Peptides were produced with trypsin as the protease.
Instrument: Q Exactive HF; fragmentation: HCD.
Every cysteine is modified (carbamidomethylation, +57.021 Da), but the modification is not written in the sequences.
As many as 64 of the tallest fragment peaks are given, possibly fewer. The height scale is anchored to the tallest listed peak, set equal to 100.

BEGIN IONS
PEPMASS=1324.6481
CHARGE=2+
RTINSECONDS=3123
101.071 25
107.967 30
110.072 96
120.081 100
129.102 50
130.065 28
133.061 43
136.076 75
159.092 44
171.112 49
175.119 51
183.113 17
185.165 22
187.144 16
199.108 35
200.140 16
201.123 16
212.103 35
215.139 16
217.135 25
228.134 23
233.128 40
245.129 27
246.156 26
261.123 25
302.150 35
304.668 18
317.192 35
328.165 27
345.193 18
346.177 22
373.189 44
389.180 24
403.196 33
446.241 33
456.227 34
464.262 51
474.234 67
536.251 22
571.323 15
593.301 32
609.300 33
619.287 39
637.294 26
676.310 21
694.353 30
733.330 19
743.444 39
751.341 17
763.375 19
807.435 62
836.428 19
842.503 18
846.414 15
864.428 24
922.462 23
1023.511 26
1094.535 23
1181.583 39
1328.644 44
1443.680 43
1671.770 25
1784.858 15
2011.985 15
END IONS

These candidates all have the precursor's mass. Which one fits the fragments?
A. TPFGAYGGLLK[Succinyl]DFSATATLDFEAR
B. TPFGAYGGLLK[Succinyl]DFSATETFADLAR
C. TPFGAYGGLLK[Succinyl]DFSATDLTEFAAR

Answer: C
Tally of matched b and y ions: 18 for A, 18 for B and 23 for C.

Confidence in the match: 0.99
Peaks accounted for: 175.119 y(1) | 246.156 y(2) | 317.192 y(3) | 464.262 y(4) | 593.301 y(5) | 694.353 y(6) | 807.435 y(7) | 922.462 y(8) | 1023.511 y(9) | 1094.535 y(10) | 1181.583 y(11) | 1328.644 y(12) | 1443.680 y(13) | 1671.770 y(14) | 1784.858 y(15) | 2011.985 y(18) | 199.108 b(2) | 346.177 b(3) | 403.196 b(4) | 474.234 b(5) | 637.294 b(6) | 751.341 b(8) | 864.428 b(9) | 328.165 b(3)-18 | 456.227 b(5)-18 | 619.287 b(6)-18 | 676.310 b(7)-18 | 733.330 b(8)-18 | 846.414 b(9)-18 | 171.112 a(2) | 446.241 a(5) | 609.300 a(6) | 836.428 a(9) | 187.144 int. LT-28 | 215.139 int. LT | 217.135 int. PF-28 | 228.134 int. GGL | 245.129 int. PF | 302.150 int. PFG | 373.189 int. PFGA | 536.251 int. PFGAY | 120.081 imm F | 136.076 imm Y